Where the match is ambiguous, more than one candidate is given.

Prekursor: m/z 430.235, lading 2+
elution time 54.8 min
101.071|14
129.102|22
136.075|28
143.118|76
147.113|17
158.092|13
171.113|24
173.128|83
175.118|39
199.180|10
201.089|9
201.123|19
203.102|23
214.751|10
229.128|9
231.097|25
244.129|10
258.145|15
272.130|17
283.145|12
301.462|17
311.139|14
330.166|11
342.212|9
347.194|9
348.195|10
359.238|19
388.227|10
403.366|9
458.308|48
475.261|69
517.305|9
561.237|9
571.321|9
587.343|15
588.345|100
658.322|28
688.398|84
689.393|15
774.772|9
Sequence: DGVISVNR
Posterior probability: 0.95
Mods: none
Theoretical neutral mass: 858.4559 Da
Intensity explained: 28%
Bonds covered: 4 of 7
Order not shown by the fragments: D1-V3, V6-N7
Interpreted peaks: 158.092 y1-NH3, 175.118 y1, 229.128 y4-H2O^2, 244.129 a3, 272.130 y2-NH3, 388.227 y3, 475.261 y4, 571.321 y5-NH3, 588.345 y5

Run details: Species of origin: Sus scrofa domesticus. The protease used was trypsin. Mass spectrometer Q Exactive HF, fragmentation HCD.